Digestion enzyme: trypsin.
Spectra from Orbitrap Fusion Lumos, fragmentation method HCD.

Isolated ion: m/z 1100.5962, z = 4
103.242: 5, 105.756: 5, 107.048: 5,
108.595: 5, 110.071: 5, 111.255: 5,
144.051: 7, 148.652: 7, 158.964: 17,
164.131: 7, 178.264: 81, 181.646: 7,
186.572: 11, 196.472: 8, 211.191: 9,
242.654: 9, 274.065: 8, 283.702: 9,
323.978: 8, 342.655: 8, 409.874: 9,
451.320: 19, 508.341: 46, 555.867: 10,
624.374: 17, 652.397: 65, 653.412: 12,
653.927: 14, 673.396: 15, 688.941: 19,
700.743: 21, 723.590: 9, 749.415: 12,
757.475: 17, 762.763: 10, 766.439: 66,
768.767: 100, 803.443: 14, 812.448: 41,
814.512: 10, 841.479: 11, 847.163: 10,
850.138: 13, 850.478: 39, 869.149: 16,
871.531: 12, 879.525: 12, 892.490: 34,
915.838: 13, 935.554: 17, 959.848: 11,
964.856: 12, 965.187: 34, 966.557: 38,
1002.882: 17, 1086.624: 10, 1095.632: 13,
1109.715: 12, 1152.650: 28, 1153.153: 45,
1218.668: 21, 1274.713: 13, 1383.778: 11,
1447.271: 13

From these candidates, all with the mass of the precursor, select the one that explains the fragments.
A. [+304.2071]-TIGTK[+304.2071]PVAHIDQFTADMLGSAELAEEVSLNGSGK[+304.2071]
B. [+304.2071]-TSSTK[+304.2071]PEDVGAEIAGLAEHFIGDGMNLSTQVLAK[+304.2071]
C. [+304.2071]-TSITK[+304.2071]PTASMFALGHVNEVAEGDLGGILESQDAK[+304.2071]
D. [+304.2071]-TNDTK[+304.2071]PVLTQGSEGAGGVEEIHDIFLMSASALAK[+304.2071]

A

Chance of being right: 0.99
Matched peaks: 110.071 -> H immonium, 451.320 -> y1, 508.341 -> y2, 652.397 -> y4, 688.941 -> b8^2+, 749.415 -> y5-NH3, 757.475 -> b9^2+, 766.439 -> y5, 768.767 -> b16^3+, 812.448 -> b17^3+, 850.138 -> b18^3+, 850.478 -> b18^3+ 13C, 869.149 -> b19^3+, 871.531 -> b11^2+, 879.525 -> y6, 935.554 -> b12^2+, 964.856 -> b22^3+, 965.187 -> b22^3+ 13C, 966.557 -> y7, 1086.624 -> b15-NH3^2+, 1109.715 -> b5, 1152.650 -> b16^2+, 1153.153 -> b16^2+ 13C, 1274.713 -> b18^2+